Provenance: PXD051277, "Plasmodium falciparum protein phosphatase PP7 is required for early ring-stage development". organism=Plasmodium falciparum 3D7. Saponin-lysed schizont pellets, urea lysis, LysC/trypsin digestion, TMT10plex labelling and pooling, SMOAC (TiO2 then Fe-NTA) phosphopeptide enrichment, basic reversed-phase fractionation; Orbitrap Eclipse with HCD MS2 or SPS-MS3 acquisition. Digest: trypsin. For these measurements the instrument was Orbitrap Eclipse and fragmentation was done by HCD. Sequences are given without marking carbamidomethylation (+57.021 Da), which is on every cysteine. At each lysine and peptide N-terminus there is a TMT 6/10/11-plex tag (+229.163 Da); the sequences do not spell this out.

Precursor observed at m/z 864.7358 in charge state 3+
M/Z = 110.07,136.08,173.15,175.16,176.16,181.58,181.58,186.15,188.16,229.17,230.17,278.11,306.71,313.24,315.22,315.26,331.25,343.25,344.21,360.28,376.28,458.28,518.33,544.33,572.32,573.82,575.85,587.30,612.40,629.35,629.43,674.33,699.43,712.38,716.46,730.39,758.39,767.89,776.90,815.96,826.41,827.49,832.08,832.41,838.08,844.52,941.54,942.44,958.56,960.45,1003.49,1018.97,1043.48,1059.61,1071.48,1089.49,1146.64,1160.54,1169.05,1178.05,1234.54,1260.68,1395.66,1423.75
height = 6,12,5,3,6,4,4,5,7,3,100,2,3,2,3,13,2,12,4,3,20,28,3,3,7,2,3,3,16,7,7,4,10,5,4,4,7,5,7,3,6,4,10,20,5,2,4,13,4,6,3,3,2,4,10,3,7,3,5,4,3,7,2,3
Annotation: 376.28 = y1, 629.43 = y3, 315.22 = y3²⁺, 716.46 = y4, 844.52 = y5, 958.56 = y6, 1059.61 = y7, 1146.64 = y8, 573.82 = y8²⁺, 1260.68 = y9, 1423.75 = y10, 712.38 = y10²⁺, 776.90 = y11²⁺, 343.25 = b1, 458.28 = b2, 572.32 = b3, 629.35 = b4, 758.39 = b5, 612.40 = y3-NH3, 306.71 = y3-NH3²⁺, 699.43 = y4-NH3, 827.49 = y5-NH3, 941.54 = y6-NH3, 767.89 = y11-H2O²⁺, 1018.97 = y16-H3PO4²⁺, 942.44 = b7-H3PO4, 1071.48 = b8-H3PO4, 1234.54 = b9-H3PO4, 315.26 = a1, 544.33 = a3, 730.39 = a5, 832.08 = precursor-H3PO4³⁺, 278.11 = int(YN), 136.08 = imm(Y), 230.17 = intact tag, 832.41 = precursor-H3PO4³⁺ M+1
ID: IDNGES(ph)DEYNSTNQSPRK (prob. 99%)
PTMs: phosphorylation on S6
Elemental formula: C98[13C]8H169N28[15N]2O43P
Mass error: -2.0 ppm
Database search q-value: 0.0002